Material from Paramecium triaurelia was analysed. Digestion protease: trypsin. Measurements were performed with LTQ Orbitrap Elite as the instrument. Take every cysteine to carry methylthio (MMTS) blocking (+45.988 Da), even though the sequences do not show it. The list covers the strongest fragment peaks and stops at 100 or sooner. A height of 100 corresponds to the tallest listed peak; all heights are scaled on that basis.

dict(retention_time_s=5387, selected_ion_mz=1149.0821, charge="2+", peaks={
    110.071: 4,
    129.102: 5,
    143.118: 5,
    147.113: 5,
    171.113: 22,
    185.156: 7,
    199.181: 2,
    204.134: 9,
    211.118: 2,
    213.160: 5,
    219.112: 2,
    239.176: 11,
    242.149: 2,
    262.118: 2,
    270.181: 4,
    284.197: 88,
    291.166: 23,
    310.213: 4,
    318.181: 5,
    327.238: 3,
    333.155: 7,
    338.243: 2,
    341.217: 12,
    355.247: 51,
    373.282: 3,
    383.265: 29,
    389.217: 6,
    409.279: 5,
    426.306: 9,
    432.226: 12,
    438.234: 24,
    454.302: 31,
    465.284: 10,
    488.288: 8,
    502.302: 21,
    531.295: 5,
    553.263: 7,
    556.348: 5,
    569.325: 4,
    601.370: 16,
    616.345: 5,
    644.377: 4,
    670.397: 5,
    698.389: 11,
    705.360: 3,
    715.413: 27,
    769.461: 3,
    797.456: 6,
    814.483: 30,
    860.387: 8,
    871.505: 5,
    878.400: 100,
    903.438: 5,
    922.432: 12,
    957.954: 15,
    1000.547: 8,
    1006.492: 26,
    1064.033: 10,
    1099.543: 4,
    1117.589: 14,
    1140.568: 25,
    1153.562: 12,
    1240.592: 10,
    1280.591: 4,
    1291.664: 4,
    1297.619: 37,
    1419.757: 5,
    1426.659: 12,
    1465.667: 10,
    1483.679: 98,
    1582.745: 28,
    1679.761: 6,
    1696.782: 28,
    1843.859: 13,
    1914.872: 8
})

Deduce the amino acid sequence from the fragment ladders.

A precursor at m/z 1149.0821 with charge 2+ means a neutral mass of 2296.150 Da.

With water plus a proton (19.018) as the starting point, the y ladder from the C-terminus reads:
y1 147.113: +128.095 = K
y2 204.134: +57.021 = G
y3 291.166: +87.032 = S
y4 438.234: +147.068 = F
y5 553.263: +115.029 = D
y? 878.400: +325.137 = a gap (residues unknown)
y? 1006.492: +128.092 = K
y? 1153.562: +147.070 = F
y? 1240.592: +87.030 = S
y? 1297.619: +57.027 = G
y? 1426.659: +129.040 = E
y? 1483.679: +57.020 = G
y? 1582.745: +99.066 = V
y? 1696.782: +114.037 = N
y? 1843.859: +147.077 = F
Whole peptide (MH+) minus the last y ion: 453.30 = a gap (residues unknown)

Reading from the N-terminal end, the b series starts at a proton (1.007):
b2 171.113: +170.106 = a gap that fits A + V, or G + L/I (order open)
b3 284.197: +113.084 = L/I
b4 383.265: +99.068 = V
b5 454.302: +71.037 = A
b6 601.370: +147.068 = F
b7 715.413: +114.043 = N
b8 814.483: +99.070 = V
b9 871.505: +57.022 = G
b10 1000.547: +129.042 = E
b? 1291.664: +291.117 = a gap that fits Q + Y (order open)
b? 1419.757: +128.093 = K

These steps get as far as [170.106]LVAFNVGEGSFK[325.137]DFSGK, leaving the gaps open. Any L could be I.

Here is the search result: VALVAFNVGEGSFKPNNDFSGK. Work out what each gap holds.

- VA: calculated 170.106, observed 170.106
- PNN: calculated 325.139, observed 325.137
Total: 2296.149 Da calculated, 2296.150 Da from the precursor.

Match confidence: 99%
Annotation:
129.102	y1-H2O
143.118	a2
147.113	y1
171.113	b2
204.134	y2
213.160	internal-LV
219.112	internal-AF
262.118	internal-FN
284.197	b3
291.166	y3
318.181	internal-VAF
333.155	internal-AFN
383.265	b4
426.306	a5
432.226	internal-VAFN
438.234	y4
454.302	b5
553.263	y5
601.370	b6
698.389	b7-NH3
715.413	b7
797.456	b8-NH3
814.483	b8
860.387	y8-H2O
871.505	b9
878.400	y8
922.432	y17 2+
957.954	y18 2+
1000.547	b10
1006.492	y9
1064.033	y20 2+
1099.543	y21 2+
1140.568	parent-NH3 2+
1153.562	y10
1240.592	y11
1280.591	y12-NH3
1291.664	b13
1297.619	y12
1419.757	b14
1426.659	y13
1465.667	y14-H2O
1483.679	y14
1582.745	y15
1679.761	y16-NH3
1696.782	y16
1843.859	y17